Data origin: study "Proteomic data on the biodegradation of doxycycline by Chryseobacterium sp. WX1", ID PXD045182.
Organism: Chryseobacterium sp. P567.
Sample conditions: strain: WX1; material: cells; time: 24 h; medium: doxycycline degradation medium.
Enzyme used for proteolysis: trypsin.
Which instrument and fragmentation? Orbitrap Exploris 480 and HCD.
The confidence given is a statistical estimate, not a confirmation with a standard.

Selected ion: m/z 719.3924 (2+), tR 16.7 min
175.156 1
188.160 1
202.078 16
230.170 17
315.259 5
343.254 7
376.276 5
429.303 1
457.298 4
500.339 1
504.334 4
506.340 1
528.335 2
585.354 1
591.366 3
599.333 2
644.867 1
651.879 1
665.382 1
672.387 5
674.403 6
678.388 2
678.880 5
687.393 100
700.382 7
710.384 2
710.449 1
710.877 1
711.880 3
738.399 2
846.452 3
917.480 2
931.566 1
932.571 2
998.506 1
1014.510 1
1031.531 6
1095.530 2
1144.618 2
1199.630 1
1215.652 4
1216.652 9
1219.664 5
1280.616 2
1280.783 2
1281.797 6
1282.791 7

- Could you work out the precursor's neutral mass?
  In daltons, 1436.770, from (m/z − 1.00728) × 2.

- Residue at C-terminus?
  Lysine, i.e. K.

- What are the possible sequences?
  (+229.16)-INAGDM(+15.99)SQK(+229.16)
Match probability: 0.99

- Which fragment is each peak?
  m/z 687.393: p-CH4SO++
m/z 230.170: cleaved tag
m/z 700.382: b5
m/z 343.254: b1
m/z 674.403: y4-CH4SO
m/z 1031.531: y8-CH4SO
m/z 672.387: a5
m/z 315.259: a1
m/z 376.276: y1
m/z 457.298: b2
m/z 504.334: y2
m/z 846.452: y6-CH4SO
m/z 591.366: y3
m/z 528.335: b3
m/z 738.399: y4
m/z 1095.530: y8
m/z 710.384: p-H2O++
m/z 429.303: a2
m/z 500.339: a3
m/z 585.354: b4
m/z 710.877: p-NH3++
m/z 998.506: b8-CH4SO